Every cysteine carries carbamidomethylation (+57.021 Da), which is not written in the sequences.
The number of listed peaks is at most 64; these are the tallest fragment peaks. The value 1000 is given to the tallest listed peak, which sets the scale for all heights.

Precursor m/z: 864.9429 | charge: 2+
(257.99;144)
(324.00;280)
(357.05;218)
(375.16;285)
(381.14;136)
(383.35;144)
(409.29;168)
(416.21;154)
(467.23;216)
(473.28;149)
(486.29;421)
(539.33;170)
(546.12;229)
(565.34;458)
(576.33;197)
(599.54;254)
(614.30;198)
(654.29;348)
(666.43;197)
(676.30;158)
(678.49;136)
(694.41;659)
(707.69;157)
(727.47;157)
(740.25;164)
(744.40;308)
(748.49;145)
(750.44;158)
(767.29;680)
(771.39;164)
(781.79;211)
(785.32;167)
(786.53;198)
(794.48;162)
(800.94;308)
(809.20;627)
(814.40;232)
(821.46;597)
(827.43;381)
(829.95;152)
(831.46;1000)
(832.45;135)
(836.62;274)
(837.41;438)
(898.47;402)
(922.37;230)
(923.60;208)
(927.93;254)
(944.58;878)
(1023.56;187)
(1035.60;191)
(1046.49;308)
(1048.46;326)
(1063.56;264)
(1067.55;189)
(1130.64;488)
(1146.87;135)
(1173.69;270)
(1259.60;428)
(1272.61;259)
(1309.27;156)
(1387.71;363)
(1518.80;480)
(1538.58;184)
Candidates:
1. IPMQESVLHENYLR, secure, 99%
Chemical formula: C76H121N21O23S
Calculated mass: 1727.8665 Da
Matched intensity: 33%
Bond coverage: 8 of 13
Neutral mass: 1727.871 Da
Order not shown by the fragments: I1-P2, S6-V7, N11-R14
Ion assignments: y6 831.46, y7 944.58, y5 694.41, y9 1130.64, y12 1518.80, y4 565.34, y10 1259.60, b8 898.47, y11 1387.71, y6-NH3 814.40, b9 1035.60, b7 785.32, y5-H2O 676.30, y6 13C 832.45

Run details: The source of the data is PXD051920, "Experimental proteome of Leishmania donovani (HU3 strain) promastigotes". The analysed material came from Leishmania donovani. Sample conditions: strain: HU3; material: promastigote cells; time: mid-logarithmic growth phase; medium: RPMI with 10% fetal bovine serum and hemin. The proteins had been digested by trypsin. The measurements were made on LTQ Orbitrap Velos. MS2 resolution: low (0.5 m/z tolerance).